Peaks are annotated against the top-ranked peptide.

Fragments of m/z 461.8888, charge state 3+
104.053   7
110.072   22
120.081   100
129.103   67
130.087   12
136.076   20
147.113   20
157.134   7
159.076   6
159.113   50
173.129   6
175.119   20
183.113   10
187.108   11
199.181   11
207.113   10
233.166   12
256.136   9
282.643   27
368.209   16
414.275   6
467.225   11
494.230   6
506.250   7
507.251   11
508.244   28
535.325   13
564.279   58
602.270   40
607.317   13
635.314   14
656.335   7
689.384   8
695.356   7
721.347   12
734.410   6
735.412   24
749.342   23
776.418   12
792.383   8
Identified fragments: 120.081 -> Imm-F; 136.076 -> Imm-Y; 175.119 -> y1+; 282.643 -> y4++; 467.225 -> y3+; 564.279 -> y4+; 602.270 -> b5+; 635.314 -> y5+; 721.347 -> a6+; 749.342 -> b6+
Sequence: REVC(+57.02)GFAPYER (secure)
Formula: C60H90N18O18S
Calculated monoisotopic mass: 1382.6401 Da
Precursor error: +3.2 ppm
Intensity explained: 43%
Cleavages seen: 5 of 10
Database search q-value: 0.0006
Protein match: Large ribosomal subunit protein eL36 (Rpl36, P47964)
Order not shown by the fragments: R1-G5, Y9-E10

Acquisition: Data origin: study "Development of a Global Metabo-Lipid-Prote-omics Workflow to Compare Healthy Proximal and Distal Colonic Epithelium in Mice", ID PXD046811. The biological material was derived from Mus musculus. Conditions of this sample: genotype: wild type; health: healthy. The protease used was trypsin. Fragmentation was carried out by HCD, with Q Exactive HF-X as the instrument.